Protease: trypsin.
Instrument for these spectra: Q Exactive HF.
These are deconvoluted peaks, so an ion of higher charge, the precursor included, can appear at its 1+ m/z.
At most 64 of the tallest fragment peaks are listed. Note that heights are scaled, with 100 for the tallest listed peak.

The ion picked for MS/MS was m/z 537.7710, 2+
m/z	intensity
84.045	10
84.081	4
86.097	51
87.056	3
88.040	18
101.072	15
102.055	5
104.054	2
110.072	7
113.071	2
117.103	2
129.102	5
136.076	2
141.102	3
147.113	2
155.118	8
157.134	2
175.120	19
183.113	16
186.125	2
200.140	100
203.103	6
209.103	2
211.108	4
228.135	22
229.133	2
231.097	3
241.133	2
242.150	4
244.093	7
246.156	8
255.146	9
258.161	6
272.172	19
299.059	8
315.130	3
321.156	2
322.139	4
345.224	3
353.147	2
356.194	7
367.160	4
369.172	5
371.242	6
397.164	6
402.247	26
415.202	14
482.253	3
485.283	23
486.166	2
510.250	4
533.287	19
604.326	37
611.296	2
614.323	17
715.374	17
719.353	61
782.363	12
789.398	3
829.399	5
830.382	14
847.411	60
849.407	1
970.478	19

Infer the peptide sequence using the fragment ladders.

The precursor, m/z 537.7710 with charge state 2+, has neutral mass 1073.527 Da.

The y ions, taken from the C-terminus, build up from water plus a proton (19.018):
y1 175.120: +156.102 = R
y2 246.156: +71.036 = A
y3 345.224: +99.068 = V
y4 402.247: +57.023 = G
y5 533.287: +131.040 = M
y6 604.326: +71.039 = A
y7 719.353: +115.027 = D
y8 847.411: +128.058 = Q
Final y -> MH+: 227.12 = a gap, perhaps A + R, or L/I + N, or Q + V

Take a proton (1.007) as the start and read the b series from the N-terminus:
b2 228.135: +227.128 = a gap, perhaps A + R, or L/I + N, or Q + V
b3 356.194: +128.059 = Q

Putting the steps together: (227.128 Da)QDAMGVAR. This is not a full sequence.

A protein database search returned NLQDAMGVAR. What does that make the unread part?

Gap 227.128 -> NL (227.127)
The peptide's calculated mass is 1073.529 Da.

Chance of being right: 0.99
Fragment matches: immonium Q-NH3 at 84.045, immonium L/I at 86.097, a1 at 87.056, immonium D at 88.040, immonium Q at 101.072, immonium M at 104.054, y1 at 175.120, a2 at 200.140, b2-NH3 at 211.108, b2 at 228.135, y2-NH3 at 229.133, internal LQ at 242.150, internal QD at 244.093, y2 at 246.156, internal QDA at 315.130, y3 at 345.224, b3 at 356.194, y4 at 402.247, y8-H2O^2+ at 415.202, y5 at 533.287, y6 at 604.326, y7 at 719.353, y8-NH3 at 830.382, y8 at 847.411